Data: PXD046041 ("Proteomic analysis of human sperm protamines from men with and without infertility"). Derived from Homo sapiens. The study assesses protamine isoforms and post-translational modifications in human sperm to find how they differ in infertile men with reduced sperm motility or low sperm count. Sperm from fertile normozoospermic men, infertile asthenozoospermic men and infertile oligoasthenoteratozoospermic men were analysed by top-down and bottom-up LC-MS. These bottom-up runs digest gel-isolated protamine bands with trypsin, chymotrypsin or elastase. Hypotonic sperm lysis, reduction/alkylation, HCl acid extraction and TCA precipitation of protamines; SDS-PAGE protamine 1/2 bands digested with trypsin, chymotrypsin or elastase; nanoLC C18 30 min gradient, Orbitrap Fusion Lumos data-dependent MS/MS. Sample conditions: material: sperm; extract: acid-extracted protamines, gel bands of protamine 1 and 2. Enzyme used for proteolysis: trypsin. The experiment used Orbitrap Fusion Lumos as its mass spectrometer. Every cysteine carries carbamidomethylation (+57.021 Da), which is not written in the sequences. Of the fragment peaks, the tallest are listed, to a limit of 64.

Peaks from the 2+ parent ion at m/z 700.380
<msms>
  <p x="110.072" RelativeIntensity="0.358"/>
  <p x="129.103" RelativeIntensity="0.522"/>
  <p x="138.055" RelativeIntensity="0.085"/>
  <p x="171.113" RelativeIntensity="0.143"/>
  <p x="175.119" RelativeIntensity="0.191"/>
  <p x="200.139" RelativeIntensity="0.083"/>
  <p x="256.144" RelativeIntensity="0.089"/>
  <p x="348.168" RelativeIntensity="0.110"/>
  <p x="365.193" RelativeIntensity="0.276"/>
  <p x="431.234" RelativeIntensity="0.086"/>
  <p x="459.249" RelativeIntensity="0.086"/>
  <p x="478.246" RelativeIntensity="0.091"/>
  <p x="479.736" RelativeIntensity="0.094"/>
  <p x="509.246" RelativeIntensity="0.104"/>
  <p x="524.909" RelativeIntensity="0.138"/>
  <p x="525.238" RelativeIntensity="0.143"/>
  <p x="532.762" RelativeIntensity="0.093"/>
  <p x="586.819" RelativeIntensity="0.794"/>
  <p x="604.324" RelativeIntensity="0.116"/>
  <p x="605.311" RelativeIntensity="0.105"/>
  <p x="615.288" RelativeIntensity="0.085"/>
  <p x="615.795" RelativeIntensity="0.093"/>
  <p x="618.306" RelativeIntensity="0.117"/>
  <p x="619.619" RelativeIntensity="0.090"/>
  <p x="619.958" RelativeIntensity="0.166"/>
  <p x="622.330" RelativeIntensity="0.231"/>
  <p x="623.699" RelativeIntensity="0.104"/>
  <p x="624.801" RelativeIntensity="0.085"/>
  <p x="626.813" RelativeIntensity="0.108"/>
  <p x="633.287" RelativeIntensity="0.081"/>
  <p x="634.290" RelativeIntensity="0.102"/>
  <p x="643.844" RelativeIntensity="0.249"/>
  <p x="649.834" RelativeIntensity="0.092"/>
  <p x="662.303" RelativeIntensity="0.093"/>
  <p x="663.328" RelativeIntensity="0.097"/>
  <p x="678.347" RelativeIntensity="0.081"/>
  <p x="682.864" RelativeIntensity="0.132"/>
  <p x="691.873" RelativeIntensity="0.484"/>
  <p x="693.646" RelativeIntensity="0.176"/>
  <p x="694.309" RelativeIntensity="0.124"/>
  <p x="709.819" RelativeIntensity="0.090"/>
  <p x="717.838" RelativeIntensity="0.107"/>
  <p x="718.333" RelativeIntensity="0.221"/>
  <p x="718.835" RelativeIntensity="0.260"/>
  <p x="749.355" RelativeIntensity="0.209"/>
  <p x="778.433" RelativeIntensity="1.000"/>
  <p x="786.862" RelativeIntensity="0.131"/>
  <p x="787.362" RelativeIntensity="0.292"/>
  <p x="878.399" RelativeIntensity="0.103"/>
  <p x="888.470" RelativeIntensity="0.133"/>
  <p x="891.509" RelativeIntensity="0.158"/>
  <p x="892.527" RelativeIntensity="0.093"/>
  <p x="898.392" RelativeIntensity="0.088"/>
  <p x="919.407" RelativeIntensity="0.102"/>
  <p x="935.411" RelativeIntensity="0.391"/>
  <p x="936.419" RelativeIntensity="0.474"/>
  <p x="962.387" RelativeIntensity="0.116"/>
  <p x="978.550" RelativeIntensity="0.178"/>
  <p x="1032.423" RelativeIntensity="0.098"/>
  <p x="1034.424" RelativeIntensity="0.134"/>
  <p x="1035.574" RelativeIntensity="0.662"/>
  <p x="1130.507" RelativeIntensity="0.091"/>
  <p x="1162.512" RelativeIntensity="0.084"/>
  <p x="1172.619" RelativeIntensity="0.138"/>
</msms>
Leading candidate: INHGSLPHLQQR
Conf.: very high, 99%
Could also be: -
PTMs: none
Formula: C60H98N22O17
Bonds covered: 8 of 11
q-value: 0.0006
Protein: V-set and immunoglobulin domain-containing protein 8 (VSIG8, P0DPA2)
Organism: Homo sapiens
Neutral mass: 1398.745 Da
Order taken from the database: P7-L9
Ion assignments: 778.433 -> y6 | 586.819 -> y10++ | 1035.574 -> y9 | 691.873 -> precursor-NH3++ | 110.072 -> imm. H | 365.193 -> b3 | 643.844 -> y11++ | 622.330 -> b6 | 175.119 -> y1 | 978.550 -> y8 | 891.509 -> y7 | 1172.619 -> y10 | 604.324 -> b6-H2O | 348.168 -> b3-NH3 | 605.311 -> b6-NH3 | 509.246 -> b5 | 431.234 -> y3 | 200.139 -> a2